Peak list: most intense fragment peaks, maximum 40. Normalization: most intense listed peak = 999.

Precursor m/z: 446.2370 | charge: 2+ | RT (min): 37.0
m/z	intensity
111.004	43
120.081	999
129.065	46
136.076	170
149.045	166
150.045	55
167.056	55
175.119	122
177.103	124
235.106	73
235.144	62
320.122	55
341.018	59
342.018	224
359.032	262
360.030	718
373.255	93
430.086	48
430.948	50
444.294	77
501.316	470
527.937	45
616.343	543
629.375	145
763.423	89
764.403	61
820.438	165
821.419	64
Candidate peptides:
1. AGFDGAVVR, probability 0.99
Modified residues: none | Molecular formula: C39H62N12O12 | Mass error: -1.8 ppm | Bonds covered: 7 of 8 | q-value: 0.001
Fragment assignments: {"120.081": "Imm-F", "616.343": "y6+", "501.316": "y5+", "820.438": "y8+", "175.119": "y1+", "373.255": "y3+", "763.423": "y7+", "444.294": "y4+", "320.122": "internal GFD", "129.065": "b2+"}

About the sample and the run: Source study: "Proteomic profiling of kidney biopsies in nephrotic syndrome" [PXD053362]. The sample under study is from Homo sapiens. Kidney biopsies from children and adults with idiopathic nephrotic syndrome, classified as minimal change disease or focal segmental glomerulosclerosis across three age groups, were laser-microdissected into glomeruli and tubulointerstitium and analysed by label-free proteomics. The aim was to find proteomic patterns related to histological pattern and age. Proteins were cut into peptides with trypsin. Fragmentation by HCD; spectra measured on Orbitrap Exploris 480.